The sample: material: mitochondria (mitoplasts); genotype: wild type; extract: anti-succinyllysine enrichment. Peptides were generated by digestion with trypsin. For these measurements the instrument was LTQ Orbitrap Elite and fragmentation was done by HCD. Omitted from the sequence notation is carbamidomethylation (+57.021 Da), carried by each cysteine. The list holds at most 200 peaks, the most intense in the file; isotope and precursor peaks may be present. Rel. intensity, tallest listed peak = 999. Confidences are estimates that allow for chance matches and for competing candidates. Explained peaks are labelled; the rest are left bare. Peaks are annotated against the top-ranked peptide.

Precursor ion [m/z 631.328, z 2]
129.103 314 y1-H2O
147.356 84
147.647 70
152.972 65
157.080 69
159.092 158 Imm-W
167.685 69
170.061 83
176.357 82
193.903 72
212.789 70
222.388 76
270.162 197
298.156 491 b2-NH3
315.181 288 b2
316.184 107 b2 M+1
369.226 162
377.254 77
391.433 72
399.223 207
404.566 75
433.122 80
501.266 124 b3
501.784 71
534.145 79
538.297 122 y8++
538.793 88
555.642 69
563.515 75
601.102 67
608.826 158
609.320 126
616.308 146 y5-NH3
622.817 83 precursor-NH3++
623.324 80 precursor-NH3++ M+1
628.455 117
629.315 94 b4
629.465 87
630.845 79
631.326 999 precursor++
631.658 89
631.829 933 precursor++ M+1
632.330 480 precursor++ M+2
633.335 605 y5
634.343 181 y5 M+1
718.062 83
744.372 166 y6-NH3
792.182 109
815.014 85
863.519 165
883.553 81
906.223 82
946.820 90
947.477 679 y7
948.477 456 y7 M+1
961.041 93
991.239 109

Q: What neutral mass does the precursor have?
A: In daltons, 1260.641, from (m/z − 1.00728) × 2.

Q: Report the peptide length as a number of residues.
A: It has 9 residues.

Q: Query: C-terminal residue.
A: Lysine, written K.

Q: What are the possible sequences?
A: WKWQPNQFK
Estimated confidence: high
Competing matches: none

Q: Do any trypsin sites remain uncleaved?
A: Count: 1. Location: after K2.